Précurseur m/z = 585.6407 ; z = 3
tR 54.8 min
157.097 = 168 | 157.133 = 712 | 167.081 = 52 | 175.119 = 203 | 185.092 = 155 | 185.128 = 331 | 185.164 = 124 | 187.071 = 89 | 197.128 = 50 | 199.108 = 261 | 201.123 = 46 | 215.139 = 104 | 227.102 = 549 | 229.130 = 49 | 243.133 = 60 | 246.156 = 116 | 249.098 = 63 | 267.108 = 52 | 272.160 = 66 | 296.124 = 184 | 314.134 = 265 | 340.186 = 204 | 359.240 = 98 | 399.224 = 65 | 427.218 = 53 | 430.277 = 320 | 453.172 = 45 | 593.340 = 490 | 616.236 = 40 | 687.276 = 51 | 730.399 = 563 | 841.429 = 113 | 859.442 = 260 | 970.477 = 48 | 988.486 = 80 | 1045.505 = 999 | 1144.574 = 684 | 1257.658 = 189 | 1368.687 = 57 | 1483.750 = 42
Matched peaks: y1 = 175.119, y2 = 246.156, y3 = 359.240, y4 = 430.277, y5 = 593.340, y6 = 730.399, y7 = 859.442, y8 = 988.486, y9 = 1045.505, y10 = 1144.574, y11 = 1257.658, y13 = 1483.750, b2 = 185.128, b3 = 272.160, y2-NH3 = 229.130, y7-H2O = 841.429, y8-H2O = 970.477, y12-H2O = 1368.687, a2 = 157.133, internal-VG = 157.097, internal-SP-H2O = 167.081, internal-SP = 185.092, internal-GE = 187.071, internal-PE-CO = 199.108, internal-LS = 201.123, internal-EI-CO = 215.139, internal-PE = 227.102, internal-EI = 243.133, internal-EH-H2O = 249.098, internal-EH = 267.108, internal-SPE-H2O = 296.124, internal-SPE = 314.134, internal-PEI = 340.186, internal-EIVG = 399.224, internal-LSPE = 427.218, internal-GEEH = 453.172
Rank 1: ALSPEIVGEEHYAIAR (prob. 99%)
Modifications: none
Precursor error: +0.2 ppm
Explained intensity: 97%
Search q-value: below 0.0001
Taxon: Priestia megaterium
Measured neutral mass: 1753.900 Da
Order not fixed by the main ion series: A1-L2, P4-E5

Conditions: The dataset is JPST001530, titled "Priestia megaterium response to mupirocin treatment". The sample was sourced from Priestia megaterium NBRC 15308 = ATCC 14581. Proteomic analysis of Priestia megaterium cells on a Q Exactive mass spectrometer. The proteins were cleaved with trypsin. For these measurements the instrument was Q Exactive.